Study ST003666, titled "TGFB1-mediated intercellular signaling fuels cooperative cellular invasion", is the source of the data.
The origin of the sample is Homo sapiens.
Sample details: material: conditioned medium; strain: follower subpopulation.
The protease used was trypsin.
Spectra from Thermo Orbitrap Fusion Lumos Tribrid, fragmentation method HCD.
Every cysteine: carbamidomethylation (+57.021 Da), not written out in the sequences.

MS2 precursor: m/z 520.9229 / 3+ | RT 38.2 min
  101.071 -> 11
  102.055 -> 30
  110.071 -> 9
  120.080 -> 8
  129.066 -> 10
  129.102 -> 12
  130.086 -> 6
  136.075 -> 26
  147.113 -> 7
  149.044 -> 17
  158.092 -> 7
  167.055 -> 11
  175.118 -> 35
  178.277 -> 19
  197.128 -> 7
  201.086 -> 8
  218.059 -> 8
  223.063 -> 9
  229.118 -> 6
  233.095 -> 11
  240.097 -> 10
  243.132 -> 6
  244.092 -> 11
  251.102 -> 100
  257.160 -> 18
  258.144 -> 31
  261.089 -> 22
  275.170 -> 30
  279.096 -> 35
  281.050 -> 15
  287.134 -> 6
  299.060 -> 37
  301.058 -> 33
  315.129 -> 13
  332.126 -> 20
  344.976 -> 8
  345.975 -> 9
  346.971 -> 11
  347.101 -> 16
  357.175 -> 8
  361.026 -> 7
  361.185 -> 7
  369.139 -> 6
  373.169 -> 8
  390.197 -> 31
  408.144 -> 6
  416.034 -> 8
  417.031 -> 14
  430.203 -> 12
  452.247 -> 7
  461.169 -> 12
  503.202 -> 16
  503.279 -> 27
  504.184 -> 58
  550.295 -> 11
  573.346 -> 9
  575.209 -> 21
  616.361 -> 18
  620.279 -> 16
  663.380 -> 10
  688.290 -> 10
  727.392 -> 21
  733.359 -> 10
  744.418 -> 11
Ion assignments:
* 147.113 = y1 +K
* 275.170 = y2 +Q
* 390.197 = y3 +D
* 503.279 = y4 +I
* 616.361 = y5 +L
* 744.418 = y6 +Q
* 261.089 = b2 +ME
* 332.126 = b3 +A
* 461.169 = b4 +E
* 575.209 = b5 +N
* 688.290 = b6 +L
* 129.102 = y1-H2O
* 130.086 = y1-NH3
* 257.160 = y2-H2O
* 258.144 = y2-NH3
* 373.169 = y3-NH3
* 727.392 = y6-NH3
* 233.095 = a2
* 315.129 = AEN internal
* 357.175 = ENL internal
* 101.071 = Q immonium
* 102.055 = E immonium
Plausible peptides:
1) MEAENLEQLIDQK	0.99
Mods: none | Molecular formula: C65H109N17O25S | Intensity explained: 36% | Protein match: Laminin subunit gamma-1 (LAMC1, P11047) | Protein's organism: Homo sapiens